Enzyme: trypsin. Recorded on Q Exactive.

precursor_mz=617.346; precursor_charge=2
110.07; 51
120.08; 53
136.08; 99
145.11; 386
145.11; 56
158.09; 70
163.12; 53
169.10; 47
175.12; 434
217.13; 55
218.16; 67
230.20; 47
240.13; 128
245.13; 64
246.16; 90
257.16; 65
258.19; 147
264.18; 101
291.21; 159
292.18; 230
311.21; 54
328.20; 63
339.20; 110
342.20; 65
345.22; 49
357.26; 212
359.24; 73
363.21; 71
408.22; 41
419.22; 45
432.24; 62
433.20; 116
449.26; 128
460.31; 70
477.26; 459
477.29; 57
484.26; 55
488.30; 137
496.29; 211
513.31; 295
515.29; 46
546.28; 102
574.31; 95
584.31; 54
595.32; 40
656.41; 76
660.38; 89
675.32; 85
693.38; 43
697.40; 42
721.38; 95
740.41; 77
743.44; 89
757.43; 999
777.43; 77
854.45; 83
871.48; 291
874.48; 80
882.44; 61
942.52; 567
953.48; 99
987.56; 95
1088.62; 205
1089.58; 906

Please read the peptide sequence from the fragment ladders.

In neutral form, the 2+ precursor at m/z 617.346 has a mass of 1232.677 Da.

y ladder, read from the C-terminal end, beginning with water plus a proton (19.018):
y1 175.12: +156.10 = R
y3 345.22: +170.10 = maybe A + V, or G + L/I; order not shown
y5 513.31: +168.09 = maybe A + P; order not shown
y6 660.38: +147.07 = F
y7 757.43: +97.05 = P
y8 871.48: +114.05 = N
y9 942.52: +71.04 = A
Subtracting the last y ion from MH+: 291.16 = F with the terminal +144.10

b series from the N-terminal end, starting value H+ (1.007):
b1 292.18: +291.17 = F with the terminal +144.10
b2 363.21: +71.03 = A
b3 477.26: +114.05 = N
b4 574.31: +97.05 = P
b5 721.38: +147.07 = F

Together the steps give (itraq4)-FANPF[168.09][170.10]R, with each open stretch written as its mass.

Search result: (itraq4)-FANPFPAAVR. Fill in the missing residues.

PA weighs 168.090, for the gap of 168.09.
AV weighs 170.106, for the gap of 170.10.
The peptide's calculated mass is 1232.679 Da.

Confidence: 99%
Annotated peaks: 757.43 y7, 942.52 y9, 477.26 b3, 175.12 y1, 145.11 intact tag, 513.31 y5, 871.48 y8, 292.18 b1, 496.29 y5-NH3, 449.26 a3, 240.13 internal PAA, 339.20 internal PAAV, 264.18 a1, 574.31 b4, 721.38 b5, 660.38 y6, 854.45 y8-NH3, 740.41 y7-NH3, 363.21 b2, 158.09 y1-NH3, 257.16 y5(2+), 245.13 internal PF, 328.20 y3-NH3, 484.26 internal PFPAA, 217.13 internal PF-CO, 120.08 Imm-F, 345.22 y3, 169.10 internal PA, 693.38 a5